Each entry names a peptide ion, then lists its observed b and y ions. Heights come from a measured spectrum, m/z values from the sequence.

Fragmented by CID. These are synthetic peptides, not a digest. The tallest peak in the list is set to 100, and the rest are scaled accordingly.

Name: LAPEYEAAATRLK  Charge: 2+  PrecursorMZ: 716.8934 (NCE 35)
[
416.298=1.00 "y3"
511.785=3.00 "y9++"
517.346=3.00 "y4"
588.383=5.00 "y5"
624.833=100.00 "y11++"
659.420=5.00 "y6"
660.351=5.00 "y12++"
730.457=6.00 "y7"
859.500=5.00 "y8"
1022.563=6.00 "y9"
1173.590=1.00 "b11"
1248.658=3.00 "y11"
1286.674=2.00 "b12"
]

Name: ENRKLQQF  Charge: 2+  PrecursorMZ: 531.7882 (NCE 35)
[
166.086=11.77 "y1"
294.145=17.65 "y2"
385.219=11.77 "b6++"
400.194=11.77 "b3"
422.203=5.88 "y3"
449.249=64.70 "b7++"
467.267=100.00 "y7++"
641.373=23.54 "b5"
769.432=64.70 "b6"
897.490=11.77 "b7"
]

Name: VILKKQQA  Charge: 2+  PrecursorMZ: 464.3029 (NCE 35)
[
213.160=29.66 "b2"
218.114=3.30 "y2"
326.244=3.30 "b3"
346.172=3.30 "y3"
355.750=6.59 "b6++"
358.227=68.12 "y6++"
414.769=29.66 "y7++"
419.779=100.00 "b7++"
474.267=10.99 "y4"
582.434=5.49 "b5"
602.362=23.07 "y5"
710.492=31.86 "b6"
715.446=70.31 "y6"
]

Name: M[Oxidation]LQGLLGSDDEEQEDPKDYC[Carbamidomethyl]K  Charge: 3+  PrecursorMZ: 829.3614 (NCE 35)
[
261.127=2.00 "b2"
389.185=6.00 "b3"
405.694=8.00 "y6++"
446.207=2.00 "b4"
470.207=5.00 "y3"
559.291=8.00 "b5"
585.234=3.00 "y4"
591.758=31.01 "y9++"
656.280=4.00 "y10++"
672.375=12.00 "b6"
713.329=2.00 "y5"
720.801=3.00 "y11++"
729.396=5.00 "b7"
778.315=3.00 "y12++"
810.381=22.00 "y6"
816.428=5.00 "b8"
879.344=18.99 "y14++"
907.855=100.00 "y15++"
925.408=2.00 "y7"
931.455=1.00 "b9"
964.397=66.99 "y16++"
1008.939=2.00 "b18++"
1020.939=12.00 "y17++"
1049.449=68.02 "y18++"
1054.451=2.00 "y8"
1113.479=26.00 "y19++"
1170.021=3.00 "y20++"
1170.486=3.00 "b20++"
1175.525=2.00 "b11"
1676.696=3.00 "b15"
]

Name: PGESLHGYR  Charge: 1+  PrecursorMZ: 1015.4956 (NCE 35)
[
338.182=2.00 "y2"
395.204=7.00 "y3"
484.240=1.00 "b5"
532.263=7.00 "y4"
621.299=28.00 "b6"
645.347=7.00 "y5"
678.321=9.00 "b7"
732.379=100.00 "y6"
841.384=42.99 "b8"
861.421=7.00 "y7"
918.443=5.00 "y8"
]

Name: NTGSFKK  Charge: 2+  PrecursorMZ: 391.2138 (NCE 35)
[
147.113=11.11 "y1"
216.098=30.57 "b2"
318.161=11.11 "b6++"
334.192=38.89 "y6++"
360.151=16.66 "b4"
422.276=5.55 "y3"
507.220=2.78 "b5"
509.308=8.33 "y4"
566.330=100.00 "y5"
635.315=16.66 "b6"
667.377=11.11 "y6"
]

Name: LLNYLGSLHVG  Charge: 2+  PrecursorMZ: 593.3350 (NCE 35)
[
175.108=2.00 "y2"
227.175=14.00 "b2"
312.167=13.00 "y3"
341.218=15.00 "b3"
423.229=1.00 "y8++"
425.251=8.00 "y4"
480.251=16.00 "y9++"
504.282=33.01 "b4"
506.285=12.00 "b9++"
512.283=28.00 "y5"
536.793=8.00 "y10++"
555.819=16.00 "b10++"
569.304=100.00 "y6"
617.366=34.01 "b5"
674.387=10.00 "b6"
682.388=56.98 "y7"
761.419=3.00 "b7"
845.452=24.00 "y8"
874.503=5.00 "b8"
959.495=62.01 "y9"
1011.562=17.00 "b9"
1072.579=2.00 "y10"
]

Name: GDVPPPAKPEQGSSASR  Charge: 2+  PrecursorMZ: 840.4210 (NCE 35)
[
272.124=1.00 "b3"
420.220=1.00 "y4"
507.252=1.00 "y5"
564.274=2.00 "y6"
607.810=9.00 "y12++"
630.815=2.00 "b13++"
634.320=4.00 "b7"
656.336=24.00 "y13++"
692.332=4.00 "y7"
704.863=100.00 "y14++"
709.849=1.00 "b15++"
753.365=1.00 "b16++"
754.397=89.01 "y15++"
811.910=9.00 "y16++"
821.375=3.00 "y8"
918.428=24.00 "y9"
988.510=2.00 "b10"
1046.522=5.00 "y10"
1117.560=2.00 "y11"
1173.590=1.00 "b12"
1214.612=4.00 "y12"
1311.665=20.00 "y13"
1408.718=2.00 "y14"
]